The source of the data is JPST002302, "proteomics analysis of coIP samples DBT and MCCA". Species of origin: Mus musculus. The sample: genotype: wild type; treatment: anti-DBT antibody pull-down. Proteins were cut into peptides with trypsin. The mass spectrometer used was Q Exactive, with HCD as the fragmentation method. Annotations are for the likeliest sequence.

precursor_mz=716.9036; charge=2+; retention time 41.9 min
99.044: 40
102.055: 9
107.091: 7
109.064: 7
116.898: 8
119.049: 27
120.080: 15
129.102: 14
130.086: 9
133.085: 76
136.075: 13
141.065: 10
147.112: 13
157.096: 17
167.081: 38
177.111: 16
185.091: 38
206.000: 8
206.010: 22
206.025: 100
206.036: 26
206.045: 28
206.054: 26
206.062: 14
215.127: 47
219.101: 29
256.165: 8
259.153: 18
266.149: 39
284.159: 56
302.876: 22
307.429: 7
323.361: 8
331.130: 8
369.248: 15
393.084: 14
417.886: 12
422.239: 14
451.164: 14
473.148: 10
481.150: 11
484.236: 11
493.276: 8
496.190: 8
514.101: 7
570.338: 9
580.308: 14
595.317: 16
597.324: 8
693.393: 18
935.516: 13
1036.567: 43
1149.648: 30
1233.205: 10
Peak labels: b(3) at 284.159, y(9) at 1036.567, b(3)-H2O at 266.149, b(2)-H2O at 167.081, b(2) at 185.091, y(10) at 1149.648, y(6) at 693.393, a(2) at 157.096, immonium F at 120.080, y(1)-H2O at 129.102, y(5) at 580.308, y(3) at 422.239, y(1) at 147.112, y(8) at 935.516, y(1)-NH3 at 130.086, immonium E at 102.055, y(4) at 493.276, a(3) at 256.165
Peptide candidates:
#1 PSVITEILSAFQK (confidence 0.99)
Modifications: none; Theoretical neutral mass: 1431.7973 Da; Explained intensity: 36%; Backbone bonds with an ion: 9 of 12; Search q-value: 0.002; Neutral mass: 1431.793 Da; Peptide ends: one end was not made by the enzyme